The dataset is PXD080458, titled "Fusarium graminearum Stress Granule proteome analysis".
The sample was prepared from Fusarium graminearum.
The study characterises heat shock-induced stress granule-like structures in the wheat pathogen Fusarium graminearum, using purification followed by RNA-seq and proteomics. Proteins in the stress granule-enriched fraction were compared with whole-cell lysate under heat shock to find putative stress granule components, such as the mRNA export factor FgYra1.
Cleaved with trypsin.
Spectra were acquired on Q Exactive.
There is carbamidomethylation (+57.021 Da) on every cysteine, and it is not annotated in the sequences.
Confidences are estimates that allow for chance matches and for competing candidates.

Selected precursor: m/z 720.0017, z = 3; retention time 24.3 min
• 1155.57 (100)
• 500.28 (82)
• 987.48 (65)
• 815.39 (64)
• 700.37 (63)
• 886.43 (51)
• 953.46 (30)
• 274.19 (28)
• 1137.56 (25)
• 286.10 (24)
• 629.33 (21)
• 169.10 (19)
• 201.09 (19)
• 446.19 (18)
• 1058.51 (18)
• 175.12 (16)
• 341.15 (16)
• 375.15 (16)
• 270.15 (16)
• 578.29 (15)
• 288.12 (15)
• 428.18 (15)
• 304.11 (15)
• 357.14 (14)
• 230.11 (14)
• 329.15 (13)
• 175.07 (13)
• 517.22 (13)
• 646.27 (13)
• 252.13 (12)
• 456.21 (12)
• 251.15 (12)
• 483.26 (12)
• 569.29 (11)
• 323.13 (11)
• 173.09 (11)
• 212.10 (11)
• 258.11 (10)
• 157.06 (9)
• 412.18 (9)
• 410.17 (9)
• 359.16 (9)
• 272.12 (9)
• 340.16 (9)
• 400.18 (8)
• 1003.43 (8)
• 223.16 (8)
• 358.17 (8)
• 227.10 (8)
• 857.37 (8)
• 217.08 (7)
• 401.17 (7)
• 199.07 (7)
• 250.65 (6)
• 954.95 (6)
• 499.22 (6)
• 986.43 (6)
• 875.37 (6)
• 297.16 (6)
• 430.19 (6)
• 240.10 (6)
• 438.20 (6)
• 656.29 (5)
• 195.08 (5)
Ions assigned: y11 1155.57, y4 500.28, y9 987.48, y7 815.39, y6 700.37, y8 886.43, y2 274.19, y11-H2O 1137.56, b3-H2O 286.10, y5 629.33, PA internal 169.10, EA internal 201.09, b5 446.19, y10 1058.51, y1 175.12, EQT-H2O internal 341.15, b4 375.15, PAT internal 270.15, y11^2 578.29, SEA internal 288.12, b5-H2O 428.18, b3 304.11, b4-H2O 357.14, QT internal 230.11, AEQ internal 329.15, b2 175.07, b6 517.22, b7 646.27, PAT-H2O internal 252.13, PATAD internal 456.21, y4-NH3 483.26, y11-H2O^2 569.29, AT internal 173.09, QT-H2O internal 212.10, EQ internal 258.11, b2-H2O 157.06, EQT internal 359.16, EAA internal 272.12, QTQ-H2O internal 340.16, AAEQ internal 400.18, b10 1003.43, QTQ internal 358.17, EP internal 227.10, b9-H2O 857.37, SE internal 217.08, SE-H2O internal 199.07, y4^2 250.65, b6-H2O 499.22, b9 875.37, QPA internal 297.16, AEQT internal 430.19, EQ-H2O internal 240.10
Top candidate: SSEAAAEQTQPATADAEPEVR, 99%
PTMs: none
Molecular formula: C87H140N26O38
Theoretical neutral mass: 2156.9822 Da
Precursor mass error: +0.5 ppm
Explained intensity: 90%
Bonds covered: 17 of 20
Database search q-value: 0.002
Measured neutral mass: 2156.983 Da
Order taken from the database: Q8-T9, P18-E19